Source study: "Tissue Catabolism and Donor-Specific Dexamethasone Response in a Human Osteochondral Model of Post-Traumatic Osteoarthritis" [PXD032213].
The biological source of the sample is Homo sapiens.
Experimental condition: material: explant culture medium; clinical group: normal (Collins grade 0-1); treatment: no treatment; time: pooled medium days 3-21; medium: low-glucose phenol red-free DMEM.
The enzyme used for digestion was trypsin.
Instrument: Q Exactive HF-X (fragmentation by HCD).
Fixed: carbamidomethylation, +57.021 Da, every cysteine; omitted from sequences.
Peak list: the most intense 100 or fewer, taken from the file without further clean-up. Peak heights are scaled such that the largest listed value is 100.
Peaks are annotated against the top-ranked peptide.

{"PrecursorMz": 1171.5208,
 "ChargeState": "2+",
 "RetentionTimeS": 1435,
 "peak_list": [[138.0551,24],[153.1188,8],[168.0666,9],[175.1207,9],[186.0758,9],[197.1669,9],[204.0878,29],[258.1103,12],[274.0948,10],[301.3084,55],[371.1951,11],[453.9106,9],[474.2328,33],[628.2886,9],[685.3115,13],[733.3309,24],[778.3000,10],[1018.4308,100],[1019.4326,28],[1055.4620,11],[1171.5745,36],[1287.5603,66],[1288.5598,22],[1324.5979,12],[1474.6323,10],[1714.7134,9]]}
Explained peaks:
y_1 175.1207
b_3 258.1103
b_4 371.1951
y_4 474.2328
b_7 628.2886
b_8 685.3115
y_7 733.3309
y_10 1018.4308
y_10 13C 1019.4326
b_12 1055.4620
y_13 1287.5603
y_13 13C 1288.5598
b_15 1324.5979
y_18 1714.7134
Putative IDs:
#1 AGELGEAGPSGEP[Oxidation]GVP[Oxidation]GDAGMP[Oxidation]GER (confidence 0.40)